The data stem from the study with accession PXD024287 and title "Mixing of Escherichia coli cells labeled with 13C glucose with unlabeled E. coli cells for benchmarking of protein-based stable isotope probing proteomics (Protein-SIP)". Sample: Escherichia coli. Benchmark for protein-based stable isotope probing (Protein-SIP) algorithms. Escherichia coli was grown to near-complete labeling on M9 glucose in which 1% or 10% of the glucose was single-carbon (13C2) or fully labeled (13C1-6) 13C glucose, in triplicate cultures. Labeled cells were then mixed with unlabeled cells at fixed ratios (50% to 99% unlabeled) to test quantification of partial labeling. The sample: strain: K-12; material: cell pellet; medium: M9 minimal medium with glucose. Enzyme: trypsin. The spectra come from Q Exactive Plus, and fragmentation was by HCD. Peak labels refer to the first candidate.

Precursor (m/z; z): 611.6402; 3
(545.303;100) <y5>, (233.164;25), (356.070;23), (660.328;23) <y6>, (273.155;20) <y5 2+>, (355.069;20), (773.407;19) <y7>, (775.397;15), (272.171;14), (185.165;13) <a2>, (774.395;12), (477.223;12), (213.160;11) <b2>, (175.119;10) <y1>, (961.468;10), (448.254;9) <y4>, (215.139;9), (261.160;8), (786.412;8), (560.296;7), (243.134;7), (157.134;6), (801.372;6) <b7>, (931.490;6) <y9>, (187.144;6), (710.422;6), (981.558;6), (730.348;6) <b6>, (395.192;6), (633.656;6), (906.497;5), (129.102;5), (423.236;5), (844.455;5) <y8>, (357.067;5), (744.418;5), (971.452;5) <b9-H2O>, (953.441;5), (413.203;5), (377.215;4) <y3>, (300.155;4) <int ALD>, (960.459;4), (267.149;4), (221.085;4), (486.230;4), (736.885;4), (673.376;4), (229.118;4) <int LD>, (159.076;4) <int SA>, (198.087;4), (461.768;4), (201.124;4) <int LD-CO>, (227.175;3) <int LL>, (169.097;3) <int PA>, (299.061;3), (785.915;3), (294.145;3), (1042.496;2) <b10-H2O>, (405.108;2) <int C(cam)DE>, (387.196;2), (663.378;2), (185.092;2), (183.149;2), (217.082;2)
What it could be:
1. VLLC(cam)DEATSALDPATTR (prob. 99%)
Calculated monoisotopic mass: 1831.8986 Da
Precursor error: +0.1 ppm
Explained intensity: 47%
Backbone bonds with an ion: 11 of 16
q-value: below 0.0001
Precursor neutral mass: 1831.899 Da
Stretches of unproven order: V1-L2, L3-E6